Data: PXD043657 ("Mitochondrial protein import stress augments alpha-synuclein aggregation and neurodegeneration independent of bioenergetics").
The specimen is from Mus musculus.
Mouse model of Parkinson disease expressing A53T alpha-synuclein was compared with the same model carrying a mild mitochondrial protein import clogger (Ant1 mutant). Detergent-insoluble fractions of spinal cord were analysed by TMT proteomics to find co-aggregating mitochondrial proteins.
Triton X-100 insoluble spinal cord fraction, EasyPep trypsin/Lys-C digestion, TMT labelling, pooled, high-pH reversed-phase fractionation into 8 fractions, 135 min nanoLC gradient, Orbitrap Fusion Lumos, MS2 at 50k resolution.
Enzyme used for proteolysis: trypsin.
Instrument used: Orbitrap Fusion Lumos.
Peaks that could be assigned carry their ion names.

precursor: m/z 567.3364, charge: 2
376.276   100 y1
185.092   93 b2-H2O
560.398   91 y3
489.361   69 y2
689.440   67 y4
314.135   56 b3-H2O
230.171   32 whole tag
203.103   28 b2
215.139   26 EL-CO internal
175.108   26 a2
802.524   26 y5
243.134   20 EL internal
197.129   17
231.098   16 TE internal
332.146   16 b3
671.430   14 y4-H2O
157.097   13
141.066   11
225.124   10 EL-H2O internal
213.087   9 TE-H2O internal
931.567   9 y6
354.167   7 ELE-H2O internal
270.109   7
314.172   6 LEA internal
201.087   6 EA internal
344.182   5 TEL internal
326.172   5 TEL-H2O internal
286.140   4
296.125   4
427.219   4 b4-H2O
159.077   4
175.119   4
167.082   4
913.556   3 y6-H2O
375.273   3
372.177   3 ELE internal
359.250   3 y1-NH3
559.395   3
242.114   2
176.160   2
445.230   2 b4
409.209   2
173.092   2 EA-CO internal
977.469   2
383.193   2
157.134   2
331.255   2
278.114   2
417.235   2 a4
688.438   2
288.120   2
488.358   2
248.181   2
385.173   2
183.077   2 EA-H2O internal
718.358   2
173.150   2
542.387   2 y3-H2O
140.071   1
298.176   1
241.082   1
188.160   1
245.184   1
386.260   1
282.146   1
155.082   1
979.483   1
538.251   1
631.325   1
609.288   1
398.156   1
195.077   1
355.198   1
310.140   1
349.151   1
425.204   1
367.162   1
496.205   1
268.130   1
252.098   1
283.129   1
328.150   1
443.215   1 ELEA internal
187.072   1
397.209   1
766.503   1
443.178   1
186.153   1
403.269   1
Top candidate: TTELEALK[+229.1629]
Match confidence: firm, 99%
Formula: C47[13C]4H89N10[15N]O17; Calculated mass: 1132.6542 Da; Precursor error: +3.5 ppm; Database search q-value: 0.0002; From protein: Neurofilament heavy polypeptide (Nefh, P19246); Organism: Mus musculus; Measured neutral mass: 1132.658 Da; Residues whose order the peaks leave open: none